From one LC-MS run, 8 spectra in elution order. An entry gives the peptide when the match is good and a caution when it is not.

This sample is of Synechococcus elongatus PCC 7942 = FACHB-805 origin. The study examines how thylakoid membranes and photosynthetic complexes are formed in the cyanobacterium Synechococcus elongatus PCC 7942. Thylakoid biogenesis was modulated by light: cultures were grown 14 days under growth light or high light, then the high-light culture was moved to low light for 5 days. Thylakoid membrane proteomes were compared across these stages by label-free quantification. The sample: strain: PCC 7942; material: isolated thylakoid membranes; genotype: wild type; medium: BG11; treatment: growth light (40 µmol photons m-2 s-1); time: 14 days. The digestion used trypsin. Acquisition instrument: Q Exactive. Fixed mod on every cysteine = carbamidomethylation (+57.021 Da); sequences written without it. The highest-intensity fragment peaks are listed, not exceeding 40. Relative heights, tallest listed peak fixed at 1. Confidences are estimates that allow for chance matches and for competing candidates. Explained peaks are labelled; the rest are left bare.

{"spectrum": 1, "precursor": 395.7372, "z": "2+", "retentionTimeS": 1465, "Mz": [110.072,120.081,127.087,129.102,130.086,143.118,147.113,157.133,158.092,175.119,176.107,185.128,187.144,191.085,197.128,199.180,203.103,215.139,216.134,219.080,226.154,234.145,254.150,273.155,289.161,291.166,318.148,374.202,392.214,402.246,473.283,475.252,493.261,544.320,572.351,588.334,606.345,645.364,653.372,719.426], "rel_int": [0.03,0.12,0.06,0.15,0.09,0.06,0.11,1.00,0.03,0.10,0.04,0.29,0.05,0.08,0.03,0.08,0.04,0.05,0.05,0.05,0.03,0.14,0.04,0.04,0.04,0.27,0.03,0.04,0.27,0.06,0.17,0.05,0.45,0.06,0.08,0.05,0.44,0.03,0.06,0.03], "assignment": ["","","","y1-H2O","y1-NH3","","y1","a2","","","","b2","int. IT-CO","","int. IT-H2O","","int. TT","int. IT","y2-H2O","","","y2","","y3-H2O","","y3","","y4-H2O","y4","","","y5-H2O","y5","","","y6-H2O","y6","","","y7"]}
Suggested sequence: ALITTGSK, probability 0.99
Protein: NAD(P)H-quinone oxidoreductase subunit N (ndhN, Q31L05)

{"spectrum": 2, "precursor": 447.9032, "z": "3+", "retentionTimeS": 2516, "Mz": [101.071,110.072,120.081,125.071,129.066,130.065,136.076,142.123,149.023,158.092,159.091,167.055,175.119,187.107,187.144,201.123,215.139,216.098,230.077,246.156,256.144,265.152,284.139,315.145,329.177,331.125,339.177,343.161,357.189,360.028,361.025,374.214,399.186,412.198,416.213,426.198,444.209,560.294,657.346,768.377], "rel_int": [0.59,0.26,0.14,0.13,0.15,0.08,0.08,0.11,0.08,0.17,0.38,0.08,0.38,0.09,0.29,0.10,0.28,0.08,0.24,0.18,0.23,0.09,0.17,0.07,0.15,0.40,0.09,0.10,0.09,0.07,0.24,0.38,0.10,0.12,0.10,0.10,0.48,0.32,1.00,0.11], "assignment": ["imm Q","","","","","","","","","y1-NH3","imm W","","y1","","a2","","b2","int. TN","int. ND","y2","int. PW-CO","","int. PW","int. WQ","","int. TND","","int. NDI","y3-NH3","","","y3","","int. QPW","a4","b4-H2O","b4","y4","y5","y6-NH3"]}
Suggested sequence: LTNDIQPWQAR, probability 0.99

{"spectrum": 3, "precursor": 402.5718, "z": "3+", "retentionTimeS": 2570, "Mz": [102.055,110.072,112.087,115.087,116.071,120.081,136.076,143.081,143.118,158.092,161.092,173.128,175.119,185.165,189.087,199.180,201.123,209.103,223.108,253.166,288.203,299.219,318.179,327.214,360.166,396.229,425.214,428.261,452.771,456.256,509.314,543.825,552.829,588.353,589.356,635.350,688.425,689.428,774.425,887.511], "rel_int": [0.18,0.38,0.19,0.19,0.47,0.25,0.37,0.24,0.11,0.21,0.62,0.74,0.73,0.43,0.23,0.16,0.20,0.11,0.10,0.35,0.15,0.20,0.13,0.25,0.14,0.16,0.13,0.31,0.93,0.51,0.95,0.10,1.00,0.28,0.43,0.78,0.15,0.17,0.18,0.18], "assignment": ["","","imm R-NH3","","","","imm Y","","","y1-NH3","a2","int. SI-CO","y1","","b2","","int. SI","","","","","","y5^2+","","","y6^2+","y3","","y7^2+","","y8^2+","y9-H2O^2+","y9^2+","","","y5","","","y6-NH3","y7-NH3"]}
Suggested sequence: TSILRPLSYR, probability 0.99
Protein: Methylase involved in ubiquinone/menaquinone biosynthesis-like (Synpcc7942_0135, Q31S02)

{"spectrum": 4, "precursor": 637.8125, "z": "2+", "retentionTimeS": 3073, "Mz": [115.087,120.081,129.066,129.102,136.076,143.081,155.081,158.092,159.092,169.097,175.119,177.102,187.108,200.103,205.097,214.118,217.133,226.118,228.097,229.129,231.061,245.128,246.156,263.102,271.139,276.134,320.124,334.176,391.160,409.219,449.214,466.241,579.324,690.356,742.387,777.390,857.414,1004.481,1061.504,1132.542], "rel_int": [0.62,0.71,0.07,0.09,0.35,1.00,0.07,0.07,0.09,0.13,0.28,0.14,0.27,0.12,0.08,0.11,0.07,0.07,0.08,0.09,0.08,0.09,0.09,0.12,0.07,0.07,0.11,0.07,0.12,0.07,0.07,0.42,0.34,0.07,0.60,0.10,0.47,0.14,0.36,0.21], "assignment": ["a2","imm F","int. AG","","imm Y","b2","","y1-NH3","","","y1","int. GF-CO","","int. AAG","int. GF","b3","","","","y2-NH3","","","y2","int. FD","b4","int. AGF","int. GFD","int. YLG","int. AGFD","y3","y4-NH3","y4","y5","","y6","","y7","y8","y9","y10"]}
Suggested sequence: AAAGFDYLGYAR, probability 0.99

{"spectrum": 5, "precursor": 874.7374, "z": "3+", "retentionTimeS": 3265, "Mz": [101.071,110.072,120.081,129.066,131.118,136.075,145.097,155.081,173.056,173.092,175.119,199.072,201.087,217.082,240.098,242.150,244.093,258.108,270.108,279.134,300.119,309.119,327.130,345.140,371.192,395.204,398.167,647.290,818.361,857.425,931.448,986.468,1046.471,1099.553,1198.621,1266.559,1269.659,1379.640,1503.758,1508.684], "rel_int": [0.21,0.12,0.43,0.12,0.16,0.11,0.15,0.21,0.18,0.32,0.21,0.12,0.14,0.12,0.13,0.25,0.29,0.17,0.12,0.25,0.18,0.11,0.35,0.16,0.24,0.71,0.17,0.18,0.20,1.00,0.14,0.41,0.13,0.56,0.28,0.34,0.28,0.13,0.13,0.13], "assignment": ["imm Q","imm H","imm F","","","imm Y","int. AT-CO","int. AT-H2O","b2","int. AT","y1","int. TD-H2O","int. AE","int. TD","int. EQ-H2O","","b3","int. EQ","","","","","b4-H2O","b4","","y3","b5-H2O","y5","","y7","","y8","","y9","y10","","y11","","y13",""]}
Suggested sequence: GDATAEQTDTESFAVLEPIHDGYR, probability 0.99
Protein: Catalase-peroxidase (katG, Q31MN3)

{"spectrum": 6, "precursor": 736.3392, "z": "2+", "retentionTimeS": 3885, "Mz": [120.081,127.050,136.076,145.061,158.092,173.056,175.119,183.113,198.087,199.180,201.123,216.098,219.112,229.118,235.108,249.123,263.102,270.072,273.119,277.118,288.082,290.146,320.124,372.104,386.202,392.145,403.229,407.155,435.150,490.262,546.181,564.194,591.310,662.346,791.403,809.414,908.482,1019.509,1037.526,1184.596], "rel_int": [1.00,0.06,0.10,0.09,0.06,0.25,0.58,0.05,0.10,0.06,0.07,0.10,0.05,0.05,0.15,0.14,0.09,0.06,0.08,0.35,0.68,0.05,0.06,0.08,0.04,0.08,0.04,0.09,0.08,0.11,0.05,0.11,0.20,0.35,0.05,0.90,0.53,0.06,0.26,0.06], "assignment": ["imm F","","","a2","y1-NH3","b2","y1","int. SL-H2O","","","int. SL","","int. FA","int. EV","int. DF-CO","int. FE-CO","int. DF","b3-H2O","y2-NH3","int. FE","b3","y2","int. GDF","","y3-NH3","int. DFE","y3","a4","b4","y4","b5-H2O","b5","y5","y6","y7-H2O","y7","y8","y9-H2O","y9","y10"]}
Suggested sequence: DGDFEVFATSLDR, probability 0.99
Protein: DUF3352 domain-containing protein (Synpcc7942_0614, Q31QM3)

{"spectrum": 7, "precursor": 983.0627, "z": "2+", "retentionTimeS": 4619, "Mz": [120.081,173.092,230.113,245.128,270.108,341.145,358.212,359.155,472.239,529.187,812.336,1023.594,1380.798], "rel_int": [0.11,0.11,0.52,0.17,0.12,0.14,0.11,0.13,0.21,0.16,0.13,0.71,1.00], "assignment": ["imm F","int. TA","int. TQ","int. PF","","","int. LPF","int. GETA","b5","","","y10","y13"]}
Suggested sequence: LGETALPFLPPVLTQGVGR, probability 0.60

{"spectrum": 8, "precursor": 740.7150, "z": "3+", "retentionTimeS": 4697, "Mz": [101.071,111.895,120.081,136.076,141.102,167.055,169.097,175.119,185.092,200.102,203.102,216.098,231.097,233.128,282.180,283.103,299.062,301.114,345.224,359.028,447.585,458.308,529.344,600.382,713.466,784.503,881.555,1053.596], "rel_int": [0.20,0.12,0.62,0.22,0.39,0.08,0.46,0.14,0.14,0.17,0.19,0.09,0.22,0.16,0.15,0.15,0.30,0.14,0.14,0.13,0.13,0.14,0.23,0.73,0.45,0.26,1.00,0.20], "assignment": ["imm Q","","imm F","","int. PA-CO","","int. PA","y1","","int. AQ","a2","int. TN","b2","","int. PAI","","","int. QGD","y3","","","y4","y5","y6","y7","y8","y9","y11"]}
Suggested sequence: TETNFDFLAQGDPAIAAIIGR, probability 0.99
Protein: Serine hydroxymethyltransferase (glyA, Q31RK5)